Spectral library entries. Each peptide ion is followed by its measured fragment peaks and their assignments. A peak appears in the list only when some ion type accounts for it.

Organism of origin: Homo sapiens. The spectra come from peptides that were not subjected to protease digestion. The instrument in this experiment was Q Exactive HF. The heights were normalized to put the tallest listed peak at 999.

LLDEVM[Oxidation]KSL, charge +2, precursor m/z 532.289
84.0812 35 imm K-NH3
86.0968 999 imm L/I
132.1018 28 y1
199.1803 434 a2
217.0826 12 int(DE-CO)
219.1327 14 y2
227.1752 104 b2
229.1173 29 int(LD)
245.0760 49 int(DE)
247.1107 32 int(VM[Oxidation])
276.1378 128 int(M[Oxidation]K)
342.2024 17 b3
344.1449 77 int(DEV)
347.2293 80 y3
363.1695 12 int(M[Oxidation]KS)
430.2647 18 y4-CH4SO
457.2278 17 int(LDEV)
491.1801 42 int(DEVM[Oxidation])
494.2630 45 y4
593.3306 26 y5
722.3768 16 y6
773.4046 58 y7-CH4SO
837.3988 34 y7
Chance of being right: 99%

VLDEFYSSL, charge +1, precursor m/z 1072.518
86.0967 285 imm L/I
120.0806 411 imm F
136.0754 493 imm Y
185.1643 331 a2
201.1228 136 y2-H2O
213.1592 302 b2
219.1313 138 y2
306.1650 67 y3
328.1860 519 b3
358.1595 416 int(LDE)
374.1322 100 int(DEF-H2O)
380.1573 87 int(FYS-H2O)
392.1439 999 int(DEF)
398.1713 55 int(FYS)
422.1708 113 int(EFY-H2O)
429.2348 121 a4
439.2159 53 b4-H2O
440.1811 98 int(EFY)
457.2271 245 b4
505.2288 245 int(LDEF)
555.2080 140 int(DEFY)
576.3018 100 a5
604.2962 65 b5
Chance of being right: 99%